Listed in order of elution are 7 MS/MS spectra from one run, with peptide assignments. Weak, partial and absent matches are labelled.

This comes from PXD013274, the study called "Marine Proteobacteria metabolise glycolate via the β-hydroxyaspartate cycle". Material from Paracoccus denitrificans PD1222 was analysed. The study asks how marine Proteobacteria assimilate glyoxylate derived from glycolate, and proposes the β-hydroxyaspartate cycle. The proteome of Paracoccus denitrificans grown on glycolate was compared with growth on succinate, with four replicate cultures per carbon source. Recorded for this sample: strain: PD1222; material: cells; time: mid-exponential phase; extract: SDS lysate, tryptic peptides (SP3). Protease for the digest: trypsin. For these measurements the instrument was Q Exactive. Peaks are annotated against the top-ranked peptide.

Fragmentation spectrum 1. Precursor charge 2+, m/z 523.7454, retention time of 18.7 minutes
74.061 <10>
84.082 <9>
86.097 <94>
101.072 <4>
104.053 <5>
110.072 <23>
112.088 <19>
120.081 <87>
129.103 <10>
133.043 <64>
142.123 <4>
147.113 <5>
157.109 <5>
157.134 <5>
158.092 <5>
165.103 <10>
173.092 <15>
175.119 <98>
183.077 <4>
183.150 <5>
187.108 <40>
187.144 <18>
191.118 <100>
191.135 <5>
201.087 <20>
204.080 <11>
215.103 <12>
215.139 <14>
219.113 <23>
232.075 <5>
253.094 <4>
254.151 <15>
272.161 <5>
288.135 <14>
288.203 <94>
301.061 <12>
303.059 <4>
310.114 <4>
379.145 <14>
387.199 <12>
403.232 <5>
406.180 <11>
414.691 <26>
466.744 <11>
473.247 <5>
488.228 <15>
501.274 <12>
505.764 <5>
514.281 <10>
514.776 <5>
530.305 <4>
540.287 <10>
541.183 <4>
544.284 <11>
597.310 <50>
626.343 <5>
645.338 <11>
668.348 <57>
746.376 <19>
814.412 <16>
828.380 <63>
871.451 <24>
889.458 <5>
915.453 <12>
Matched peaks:
  175.119 y(1)
  288.203 y(2)
  403.232 y(3)
  540.287 y(4)
  597.310 y(5)
  668.348 y(6)
  828.380 y(7)
  414.691 y(7)^2+
  488.228 y(8)^2+
  219.113 b(2)
  379.145 b(3)
  157.109 y(1)-H2O
  158.092 y(1)-NH3
  406.180 y(7)-NH3^2+
  191.118 a(2)
  204.080 int(C(cam)A-CO)
  232.075 int(C(cam)A)
  253.094 int(HD)
  310.114 int(GHD)
  86.097 imm. L/I
  110.072 imm. H
  112.088 imm. R-NH3
  120.081 imm. F
  133.043 imm. C(cam)
Call: AFC(cam)AGHDLR
How sure: 99%
Intensity explained: 68%

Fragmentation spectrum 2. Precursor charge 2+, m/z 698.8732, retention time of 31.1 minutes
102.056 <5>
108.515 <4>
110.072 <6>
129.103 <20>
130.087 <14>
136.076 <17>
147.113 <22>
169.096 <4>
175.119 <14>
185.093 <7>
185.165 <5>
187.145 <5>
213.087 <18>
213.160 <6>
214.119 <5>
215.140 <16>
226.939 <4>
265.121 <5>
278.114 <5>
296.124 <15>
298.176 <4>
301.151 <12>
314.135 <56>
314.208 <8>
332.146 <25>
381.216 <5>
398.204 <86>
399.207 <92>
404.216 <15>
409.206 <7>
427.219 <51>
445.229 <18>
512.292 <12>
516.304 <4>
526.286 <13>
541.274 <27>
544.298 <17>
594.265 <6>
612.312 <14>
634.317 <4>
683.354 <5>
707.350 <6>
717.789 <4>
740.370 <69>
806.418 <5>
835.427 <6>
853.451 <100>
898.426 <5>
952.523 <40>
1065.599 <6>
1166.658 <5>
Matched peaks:
  147.113 y(1)
  404.216 y(4)
  541.274 y(5)
  612.312 y(6)
  683.354 y(7)
  740.370 y(8)
  853.451 y(9)
  952.523 y(10)
  1065.599 y(11)
  1166.658 y(12)
  332.146 b(3)
  445.229 b(4)
  544.298 b(5)
  129.103 y(1)-H2O
  130.087 y(1)-NH3
  213.087 b(2)-H2O
  314.135 b(3)-H2O
  427.219 b(4)-H2O
  526.286 b(5)-H2O
  102.056 a(1)
  516.304 a(5)
  185.165 int(LV-CO)
  187.145 int(TL-CO)
  213.160 int(LV)
  215.140 int(TL)
  314.208 int(TLV)
  110.072 imm. H
Call: ETTLVIGAAHGAEK
How sure: 99%
Intensity explained: 64%

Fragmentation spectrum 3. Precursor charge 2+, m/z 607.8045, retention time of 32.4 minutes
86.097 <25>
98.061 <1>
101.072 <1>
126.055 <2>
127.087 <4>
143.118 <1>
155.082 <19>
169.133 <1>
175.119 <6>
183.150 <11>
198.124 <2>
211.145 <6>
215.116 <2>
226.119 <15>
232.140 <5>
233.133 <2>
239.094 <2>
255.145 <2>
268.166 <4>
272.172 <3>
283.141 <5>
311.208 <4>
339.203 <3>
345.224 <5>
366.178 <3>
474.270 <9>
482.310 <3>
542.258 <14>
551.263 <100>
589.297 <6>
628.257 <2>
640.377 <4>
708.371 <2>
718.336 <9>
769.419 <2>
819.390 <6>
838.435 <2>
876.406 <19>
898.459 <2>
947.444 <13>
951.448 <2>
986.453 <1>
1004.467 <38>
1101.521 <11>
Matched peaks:
  175.119 y(1)
  232.140 y(2)
  345.224 y(3)
  474.270 y(4)
  589.297 y(5)
  718.336 y(6)
  819.390 y(7)
  876.406 y(8)
  947.444 y(9)
  1004.467 y(10)
  1101.521 y(11)
  551.263 y(11)^2+
  211.145 b(2)
  268.166 b(3)
  339.203 b(4)
  215.116 y(2)-NH3
  986.453 y(10)-H2O
  542.258 y(11)-H2O^2+
  183.150 a(2)
  311.208 a(4)
  127.087 int(PG-CO)
  155.082 int(PG)
  226.119 int(PGA)
  283.141 int(PGAG)
  86.097 imm. L/I
Call: IPGAGTEDELGR
How sure: 99%
Intensity explained: 90%

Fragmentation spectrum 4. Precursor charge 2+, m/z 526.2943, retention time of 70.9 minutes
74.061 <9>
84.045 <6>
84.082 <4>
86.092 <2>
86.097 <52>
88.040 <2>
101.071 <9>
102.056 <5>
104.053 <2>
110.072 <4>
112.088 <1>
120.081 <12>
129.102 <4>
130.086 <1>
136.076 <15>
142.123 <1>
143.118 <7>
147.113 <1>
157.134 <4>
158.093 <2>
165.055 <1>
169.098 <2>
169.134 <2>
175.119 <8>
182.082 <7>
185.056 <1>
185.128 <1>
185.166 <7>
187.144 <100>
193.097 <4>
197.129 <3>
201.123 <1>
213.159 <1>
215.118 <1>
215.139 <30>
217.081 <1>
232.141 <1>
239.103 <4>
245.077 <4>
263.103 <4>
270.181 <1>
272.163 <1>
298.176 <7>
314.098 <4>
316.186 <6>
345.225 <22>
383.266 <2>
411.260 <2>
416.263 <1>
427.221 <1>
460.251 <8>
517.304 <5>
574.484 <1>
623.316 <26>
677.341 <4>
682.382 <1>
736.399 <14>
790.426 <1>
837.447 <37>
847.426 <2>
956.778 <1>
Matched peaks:
  175.119 y(1)
  232.141 y(2)
  345.225 y(3)
  460.251 y(4)
  623.316 y(5)
  736.399 y(6)
  837.447 y(7)
  215.139 b(2)
  316.186 b(3)
  158.093 y(1)-NH3
  197.129 b(2)-H2O
  298.176 b(3)-H2O
  411.260 b(4)-H2O
  74.061 a(1)
  187.144 a(2)
  86.097 imm. L/I
  88.040 imm. D
  112.088 imm. R-NH3
  136.076 imm. Y
Call: TLTLYDLGR
How sure: 99%
Intensity explained: 73%

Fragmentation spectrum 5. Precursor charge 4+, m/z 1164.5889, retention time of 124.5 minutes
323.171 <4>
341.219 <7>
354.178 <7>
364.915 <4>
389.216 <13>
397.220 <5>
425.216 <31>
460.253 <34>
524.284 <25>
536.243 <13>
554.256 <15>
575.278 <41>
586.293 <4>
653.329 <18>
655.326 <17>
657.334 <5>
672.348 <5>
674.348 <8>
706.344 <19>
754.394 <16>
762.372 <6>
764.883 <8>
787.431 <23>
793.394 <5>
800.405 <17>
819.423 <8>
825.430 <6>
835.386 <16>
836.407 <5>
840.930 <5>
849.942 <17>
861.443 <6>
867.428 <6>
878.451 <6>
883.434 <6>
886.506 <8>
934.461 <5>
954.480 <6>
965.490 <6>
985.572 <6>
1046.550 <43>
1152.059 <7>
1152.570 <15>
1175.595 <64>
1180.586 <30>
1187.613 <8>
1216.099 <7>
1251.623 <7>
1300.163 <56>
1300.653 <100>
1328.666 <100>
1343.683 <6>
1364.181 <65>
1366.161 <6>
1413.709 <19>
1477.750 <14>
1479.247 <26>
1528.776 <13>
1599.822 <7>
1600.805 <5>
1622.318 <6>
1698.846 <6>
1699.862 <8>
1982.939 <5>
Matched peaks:
  1479.247 y(25)^2+
  793.394 b(14)^2+
  1698.846 b(15)
  849.942 b(15)^2+
  840.930 b(15)-H2O^2+
  1699.862 b(15) 13C
Call: LTDM(ox)DAIRPVAWEALSRRPDRWQQGISLC(cam)VEATQAPM(ox)AQR
How sure: 60%

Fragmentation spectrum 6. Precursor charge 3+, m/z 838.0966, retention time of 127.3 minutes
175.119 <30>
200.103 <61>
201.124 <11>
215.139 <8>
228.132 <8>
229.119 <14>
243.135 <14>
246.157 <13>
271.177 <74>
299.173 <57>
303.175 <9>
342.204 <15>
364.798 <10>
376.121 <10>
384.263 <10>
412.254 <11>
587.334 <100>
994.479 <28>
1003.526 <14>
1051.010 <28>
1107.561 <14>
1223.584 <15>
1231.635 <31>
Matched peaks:
  175.119 y(1)
  246.157 y(2)
  587.334 y(5)
  1003.526 y(9)
  1231.635 y(11)
  994.479 y(17)^2+
  1051.010 y(18)^2+
  1107.561 y(19)^2+
  200.103 b(3)
  299.173 b(4)
  412.254 b(5)
  271.177 a(4)
  384.263 a(5)
  201.124 int(LS)
  215.139 int(LE-CO)
  229.119 int(LD)
  243.135 int(LE)
  342.204 int(ILD)
Call: AAGVILDLEDFHDLSETVPLMAR
How sure: 90%
Intensity explained: 91%

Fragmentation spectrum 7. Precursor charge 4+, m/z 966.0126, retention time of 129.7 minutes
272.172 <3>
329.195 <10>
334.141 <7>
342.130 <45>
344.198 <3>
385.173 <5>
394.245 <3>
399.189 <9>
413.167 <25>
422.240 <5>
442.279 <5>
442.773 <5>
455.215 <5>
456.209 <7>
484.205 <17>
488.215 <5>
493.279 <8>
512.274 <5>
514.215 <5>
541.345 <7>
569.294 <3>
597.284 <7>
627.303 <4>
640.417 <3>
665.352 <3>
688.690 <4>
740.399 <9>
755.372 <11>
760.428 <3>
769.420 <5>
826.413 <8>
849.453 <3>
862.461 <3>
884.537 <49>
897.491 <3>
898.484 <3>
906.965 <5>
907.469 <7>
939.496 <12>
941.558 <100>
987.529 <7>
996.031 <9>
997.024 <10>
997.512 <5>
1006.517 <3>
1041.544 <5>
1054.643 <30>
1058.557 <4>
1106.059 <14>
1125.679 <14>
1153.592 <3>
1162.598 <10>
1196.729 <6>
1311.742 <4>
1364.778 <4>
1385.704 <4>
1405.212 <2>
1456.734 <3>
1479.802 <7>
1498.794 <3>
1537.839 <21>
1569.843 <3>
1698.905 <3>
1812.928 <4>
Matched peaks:
  272.172 y(2)
  329.195 y(3)
  442.279 y(4)
  541.345 y(5)
  640.417 y(6)
  394.245 y(7)^2+
  884.537 y(8)
  442.773 y(8)^2+
  941.558 y(9)
  1054.643 y(10)
  1125.679 y(11)
  1196.729 y(12)
  1311.742 y(13)
  1537.839 y(15)
  769.420 y(15)^2+
  334.141 b(3)
  488.215 b(5)
  755.372 b(8)
  826.413 b(9)
  849.453 b(18)^2+
  1812.928 b(19)
  906.965 b(19)^2+
  1041.544 b(22)^2+
  1106.059 b(23)^2+
  1162.598 b(24)^2+
  997.024 b(21)-H2O^2+
  1153.592 b(24)-H2O^2+
  342.130 int(PED)
  344.198 int(PFV)
  385.173 int(DPTA)
  399.189 int(PTAE)
  413.167 int(PEDA)
  422.240 int(PGPGI)
  455.215 int(LPED)
  484.205 int(PEDAA)
  493.279 int(PGPGIA)
  512.274 int(PTAEL)
  597.284 int(PEDAAI)
  907.469 b(19)^2+ 13C
Call: AFDPGPGIAPGIHPSAVIDPTAELPEDAAIGPFVVIGPR
How sure: 99%
Intensity explained: 81%